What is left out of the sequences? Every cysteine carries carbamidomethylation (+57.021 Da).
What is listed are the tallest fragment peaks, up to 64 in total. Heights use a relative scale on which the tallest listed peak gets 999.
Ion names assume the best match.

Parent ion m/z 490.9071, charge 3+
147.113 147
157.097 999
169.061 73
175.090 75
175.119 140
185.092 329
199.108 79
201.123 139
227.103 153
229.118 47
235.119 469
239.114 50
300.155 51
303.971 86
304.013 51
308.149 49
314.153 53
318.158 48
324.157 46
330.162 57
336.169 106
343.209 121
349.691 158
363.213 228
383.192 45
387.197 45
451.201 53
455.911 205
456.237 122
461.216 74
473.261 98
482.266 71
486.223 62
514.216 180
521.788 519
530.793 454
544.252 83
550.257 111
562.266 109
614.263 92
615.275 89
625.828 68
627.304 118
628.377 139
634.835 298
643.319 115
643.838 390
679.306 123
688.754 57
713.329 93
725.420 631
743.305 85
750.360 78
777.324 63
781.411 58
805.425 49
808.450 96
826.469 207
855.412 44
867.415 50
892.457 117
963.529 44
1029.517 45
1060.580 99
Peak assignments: y1 +R at 175.119; y3 +PA at 343.209; y7 at 805.425; y8 +S at 892.457; y9 +H at 1029.517; y12++ +GAQ at 643.319; b2-NH3 at 169.061
Interpretation: GQGAQHSGYEIPAR (probable)
Modifications: none
Molecular formula: C62H95N21O21
Precursor mass error: -1.1 ppm
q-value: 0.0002
From protein: Kinesin light chain 4 (KLC4, Q2HJJ0)
Protein's organism: Bos taurus
Measured neutral mass: 1469.699 Da
Looks chimeric with: SPPEPHTPPSTPVK, charge 3, m/z 490.92; its peaks: y1 at 147.113; b2 at 185.092; y7 at 725.420; y8 at 826.469; y9 at 963.529; y10 at 1060.580

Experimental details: Species of origin: Bos taurus. The sample: material: hypothalamic arcuate nucleus. The digesting enzyme was trypsin. Tandem mass spectra were obtained on Q Exactive HF by means of HCD fragmentation.